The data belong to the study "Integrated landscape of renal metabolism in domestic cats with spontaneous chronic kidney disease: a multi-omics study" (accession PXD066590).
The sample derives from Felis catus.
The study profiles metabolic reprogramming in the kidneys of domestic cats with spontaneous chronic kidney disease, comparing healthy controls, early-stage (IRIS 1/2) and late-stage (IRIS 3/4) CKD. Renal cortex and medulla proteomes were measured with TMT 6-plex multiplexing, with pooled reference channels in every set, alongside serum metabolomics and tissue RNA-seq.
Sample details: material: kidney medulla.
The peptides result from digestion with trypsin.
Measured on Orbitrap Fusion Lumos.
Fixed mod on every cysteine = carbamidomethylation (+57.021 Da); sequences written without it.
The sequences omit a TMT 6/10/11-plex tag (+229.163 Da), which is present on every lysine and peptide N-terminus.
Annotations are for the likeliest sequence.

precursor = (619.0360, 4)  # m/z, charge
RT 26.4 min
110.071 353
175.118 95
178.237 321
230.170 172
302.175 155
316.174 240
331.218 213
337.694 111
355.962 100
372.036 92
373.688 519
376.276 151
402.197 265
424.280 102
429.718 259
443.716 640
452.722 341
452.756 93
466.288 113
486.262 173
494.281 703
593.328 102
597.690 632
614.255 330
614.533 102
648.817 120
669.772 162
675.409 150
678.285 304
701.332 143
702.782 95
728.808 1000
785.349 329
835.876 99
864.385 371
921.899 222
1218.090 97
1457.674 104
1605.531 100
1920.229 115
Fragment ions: 728.808 = y12^2+ | 494.281 = b2 | 443.716 = b6-H2O^2+ | 373.688 = b4^2+ | 864.385 = y15^2+ | 110.071 = H immonium | 452.722 = b6^2+ | 614.255 = y10^2+ | 785.349 = y13^2+ | 678.285 = y11^2+ | 402.197 = b5^2+ | 316.174 = b3^2+ | 921.899 = y16^2+ | 331.218 = b1 | 230.170 = cleaved tag | 669.772 = y11-NH3^2+ | 701.332 = y6-NH3 | 466.288 = a2 | 614.533 = prec-H2O^4+ | 835.876 = y14^2+ | 175.118 = y1
Candidates, best first:
* TYHDGTITQSMMCGESNRR, probability 0.98
Elemental formula: C96[13C]4H162N31[15N]O35S3; Bonds covered: 10 of 18; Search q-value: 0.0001; From protein: Complement factor D (MPP2, A0ABI8A755); Position in protein: 331-349; Protein's organism: Felis catus; Neutral mass: 2472.115 Da; Residues the ladder does not order: S10-R18